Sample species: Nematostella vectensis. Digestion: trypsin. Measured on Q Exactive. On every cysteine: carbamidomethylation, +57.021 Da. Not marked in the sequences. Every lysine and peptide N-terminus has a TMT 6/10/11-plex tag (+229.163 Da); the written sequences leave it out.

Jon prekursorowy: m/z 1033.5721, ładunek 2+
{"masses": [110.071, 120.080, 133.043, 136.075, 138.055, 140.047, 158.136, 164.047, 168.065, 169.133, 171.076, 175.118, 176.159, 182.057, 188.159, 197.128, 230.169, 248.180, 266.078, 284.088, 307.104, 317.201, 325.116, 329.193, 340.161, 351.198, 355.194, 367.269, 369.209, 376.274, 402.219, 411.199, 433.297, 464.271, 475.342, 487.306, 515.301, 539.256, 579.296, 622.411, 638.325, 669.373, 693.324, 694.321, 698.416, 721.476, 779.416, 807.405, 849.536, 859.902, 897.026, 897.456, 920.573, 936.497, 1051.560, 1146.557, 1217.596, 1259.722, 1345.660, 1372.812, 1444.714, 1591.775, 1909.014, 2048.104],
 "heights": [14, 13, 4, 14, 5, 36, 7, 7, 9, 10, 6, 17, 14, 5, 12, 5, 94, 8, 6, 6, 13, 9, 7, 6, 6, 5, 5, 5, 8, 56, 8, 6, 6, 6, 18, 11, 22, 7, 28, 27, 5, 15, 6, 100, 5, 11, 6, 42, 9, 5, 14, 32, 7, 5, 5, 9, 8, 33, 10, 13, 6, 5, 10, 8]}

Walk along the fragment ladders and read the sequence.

The precursor sits at m/z 1033.5721 with charge 2+, so the neutral mass is 2065.130 Da.

y ions, from the C-terminus, starting at water plus a proton (19.018):
y1 376.274: +357.256 = K(+229.16)
y2 475.342: +99.068 = V
y3 622.411: +147.069 = F
y4 721.476: +99.065 = V
y5 849.536: +128.060 = Q
y6 920.573: +71.037 = A
y ion 1259.722: +339.149 = an unresolved gap
y ion 1372.812: +113.090 = L/I
Final y -> MH+: 693.32 = an unresolved gap

b ladder (N-terminus first), start = proton (1.007):
b1 317.201: +316.194 = S with the terminal +229.16
b2 464.271: +147.070 = F
b3 579.296: +115.025 = D
b4 694.321: +115.025 = D
b5 807.405: +113.084 = L/I
b ion 1146.557: +339.152 = an unresolved gap
b ion 1217.596: +71.039 = A
b ion 1345.660: +128.064 = Q
b ion 1444.714: +99.054 = V
b ion 1591.775: +147.061 = F
From the last b ion up to MH+ less water: 456.35 = an unresolved gap

That gives SFDDL[339.152 Da]AQVFVK; these steps do not settle the rest. Any L could be I.

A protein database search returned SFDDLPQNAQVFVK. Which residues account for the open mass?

Gap 339.152 -> PQN (339.154)
Total: 2065.125 Da calculated, 2065.130 Da from the precursor.

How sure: 99%
Peak labels:
694.321	b(4)
230.169	cleaved tag
376.274	y(1)
807.405	b(5)
1259.722	y(9)
579.296	b(3)
622.411	y(3)
475.342	y(2)
1372.812	y(10)
120.080	immonium F
721.476	y(4)
1345.660	b(10)
1146.557	b(8)
317.201	b(1)
849.536	y(5)
1217.596	b(9)
920.573	y(6)
539.256	internal-PQNAQ
411.199	internal-PQNA
1444.714	b(11)
464.271	b(2)
779.416	a(5)
340.161	internal-PQN
638.325	internal-PQNAQV
1591.775	b(12)